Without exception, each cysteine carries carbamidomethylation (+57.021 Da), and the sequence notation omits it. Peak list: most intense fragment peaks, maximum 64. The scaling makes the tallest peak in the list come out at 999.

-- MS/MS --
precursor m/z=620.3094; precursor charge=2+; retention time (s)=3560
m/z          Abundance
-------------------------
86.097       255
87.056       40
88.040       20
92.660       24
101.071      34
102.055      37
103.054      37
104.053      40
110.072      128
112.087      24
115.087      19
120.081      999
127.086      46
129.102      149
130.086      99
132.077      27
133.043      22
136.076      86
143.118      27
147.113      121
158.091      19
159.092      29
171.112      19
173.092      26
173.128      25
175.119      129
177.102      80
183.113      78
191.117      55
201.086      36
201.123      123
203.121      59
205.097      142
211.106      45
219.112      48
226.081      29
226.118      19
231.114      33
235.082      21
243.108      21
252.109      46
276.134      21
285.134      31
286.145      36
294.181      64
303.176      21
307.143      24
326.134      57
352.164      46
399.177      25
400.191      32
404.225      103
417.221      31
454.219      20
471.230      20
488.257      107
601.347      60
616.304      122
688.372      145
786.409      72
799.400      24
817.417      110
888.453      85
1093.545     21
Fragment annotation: 175.12 is y_1; 303.18 is y_2; 417.22 is y_3; 488.26 is y_4; 601.35 is y_5; 688.37 is y_6; 817.42 is y_7; 888.45 is y_8; 205.10 is b_2; 352.16 is b_3; 158.09 is y_1-17; 400.19 is y_3-17; 471.23 is y_4-17; 799.40 is y_7-18; 177.10 is a_2; 173.09 is int. AE-28; 173.13 is int. SI-28; 183.11 is int. SI-18; 191.12 is int. FA-28; 201.09 is int. AE; 201.12 is int. SI; 219.11 is int. FA; 243.11 is int. NQ; 276.13 is int. GFA; 86.10 is imm L/I; 87.06 is imm N; 101.07 is imm Q; 102.06 is imm E; 112.09 is imm R-17; 120.08 is imm F
Proposed peptides: {"FGFAESIANQR": "99%"}
Precursor mass error: -0.1 ppm; Share of listed intensity explained: 63%; Cleavages seen: 9 of 10; From protein: Exosome complex component RRP45 (EXOSC9, Q06265); Residues: 282-292; Taxon: Homo sapiens

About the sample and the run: Origin (species): Homo sapiens. Experimental condition: strain: MO3.13 oligodendroglial cell line; material: cells; treatment: untreated control; medium: DMEM high glucose with 10% FBS. The enzyme used for digestion was trypsin. MS2 spectra: HCD, acquired on Q Exactive.